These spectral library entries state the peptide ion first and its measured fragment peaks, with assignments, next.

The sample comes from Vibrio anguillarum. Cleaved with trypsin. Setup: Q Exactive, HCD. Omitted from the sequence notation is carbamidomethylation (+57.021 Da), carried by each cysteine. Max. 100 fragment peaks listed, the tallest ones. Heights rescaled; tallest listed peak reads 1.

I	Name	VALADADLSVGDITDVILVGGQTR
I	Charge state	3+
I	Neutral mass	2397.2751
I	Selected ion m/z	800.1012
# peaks
169.097;0.020[int(SV-H2O)] 171.077;0.036 171.113;0.288[b2+] 175.119;0.261[y1+] 181.061;0.099 185.056;0.020 185.129;0.077[int(AL)] 185.165;0.120[int(VI-CO)]
186.087;0.019[int(GQ)] 187.072;0.057[int(AD)] 187.108;0.161[int(SV)] 197.129;0.110[int(IT-H2O)] 198.124;0.033 199.072;0.068[int(TD-H2O)] 199.181;0.070[int(IL-CO)] 200.140;0.034
201.124;0.091[int(LS)] 211.144;0.033 213.160;0.068[int(VI)] 215.103;0.053[int(DV)] 215.139;0.048[int(IT)] 217.082;0.361[int(TD)] 218.150;0.122 226.119;0.124
226.155;0.196 227.176;0.062[int(IL)] 229.119;0.042[int(DL)] 239.176;0.070 240.098;0.040 242.150;0.033 243.109;0.040[int(GGQ)] 243.134;0.039
245.077;0.122 256.166;0.020[int(ALA)] 258.109;0.047[int(ADA)] 258.145;0.020 259.140;0.091[y2-NH3+] 272.125;0.060[int(VGD)] 276.167;0.117[y2+] 279.098;0.020
284.197;0.183[b3+] 286.140;0.071[int(GDI)] 300.156;0.064[int(LAD)] 302.099;0.031[int(DAD)] 302.114;0.043 312.155;0.093[int(DIT-H2O)] 316.151;0.055[int(DLS)] 317.219;0.035
330.167;0.050[int(DIT)] 339.203;0.061 344.157;0.020[int(GGQT)] 355.234;0.051[b4+] 359.157;0.048[int(SVGD)] 369.177;0.040 371.194;0.062[int(ALAD)] 373.136;0.040[int(ADAD)]
387.189;0.042[int(ADLS)] 399.224;0.031 404.225;0.052[y3+] 424.256;0.019 429.235;0.034[int(ITDV)] 442.230;0.019 449.183;0.020 452.252;0.035[b5-H2O+]
461.247;0.323[y4+] 468.210;0.019 468.246;0.060 470.261;0.049[b5+] 472.241;0.021 480.282;0.044 484.205;0.063 486.221;0.054
501.243;0.048[y5-NH3+] 502.213;0.063 518.269;1.000[y5+] 541.298;0.042[b6+] 573.289;0.020 583.276;0.042 595.311;0.019 596.307;0.040
600.307;0.021[y6-NH3+] 601.283;0.070 617.338;0.567[y6+] 656.328;0.070[b7+] 693.394;0.031 730.422;0.432[y7+] 730.488;0.019 769.411;0.076[b8+]
781.389;0.032 782.390;0.042 822.458;0.047 838.434;0.063[b9-H2O+] 843.506;0.227[y8+] 856.443;0.020[b9+] 937.498;0.053[b10-H2O+] 942.578;0.057[y9+]
955.510;0.021[b10+] 1057.604;0.033[y10+] 1127.561;0.054[b12+] 1158.652;0.055[y11+]
$$$$
Estimated probability: 0.99